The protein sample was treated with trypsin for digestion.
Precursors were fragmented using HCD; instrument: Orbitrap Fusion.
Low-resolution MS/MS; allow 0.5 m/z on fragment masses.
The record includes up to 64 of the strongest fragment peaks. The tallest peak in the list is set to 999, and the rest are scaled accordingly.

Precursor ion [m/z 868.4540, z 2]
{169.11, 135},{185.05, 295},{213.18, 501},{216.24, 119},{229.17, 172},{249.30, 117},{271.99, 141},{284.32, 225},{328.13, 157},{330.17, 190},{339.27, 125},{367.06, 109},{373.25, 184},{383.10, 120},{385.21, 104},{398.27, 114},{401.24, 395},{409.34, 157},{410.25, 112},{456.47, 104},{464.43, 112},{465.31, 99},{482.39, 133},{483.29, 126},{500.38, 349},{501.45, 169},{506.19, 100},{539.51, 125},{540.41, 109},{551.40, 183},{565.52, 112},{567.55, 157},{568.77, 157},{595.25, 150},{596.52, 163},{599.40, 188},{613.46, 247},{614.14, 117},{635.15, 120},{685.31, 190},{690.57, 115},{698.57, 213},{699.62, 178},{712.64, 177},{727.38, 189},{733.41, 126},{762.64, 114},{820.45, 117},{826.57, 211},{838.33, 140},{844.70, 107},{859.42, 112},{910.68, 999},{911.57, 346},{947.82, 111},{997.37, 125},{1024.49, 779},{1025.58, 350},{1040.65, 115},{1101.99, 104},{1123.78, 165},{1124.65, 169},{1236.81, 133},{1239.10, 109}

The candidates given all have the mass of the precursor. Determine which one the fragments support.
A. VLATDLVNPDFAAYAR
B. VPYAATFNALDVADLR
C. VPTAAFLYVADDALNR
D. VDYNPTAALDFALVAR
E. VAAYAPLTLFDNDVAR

A, peptide VLATDLVNPDFAAYAR. For the b and y ions, the match counts are 15 for A, 1 for B, 0 for C, 1 for D and 0 for E.

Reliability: 0.99
Identified fragments:
ion	m/z
y3 +YAR	409.34
y5 +AA	551.40
y6 +F	698.57
y8 +PD	910.68
y9 +N	1024.49
y10 +V	1123.78
y11 +L	1236.81
y14++ +ATD	762.64
b2 +VL	213.18
b3 +A	284.32
b4 +T	385.21
b5 +D	500.38
b6 +L	613.46
b7 +V	712.64
b8 +N	826.57
y2-NH3	229.17
b5-H2O	482.39
p-H2O++	859.42
y8 M+1	911.57
y9 M+1	1025.58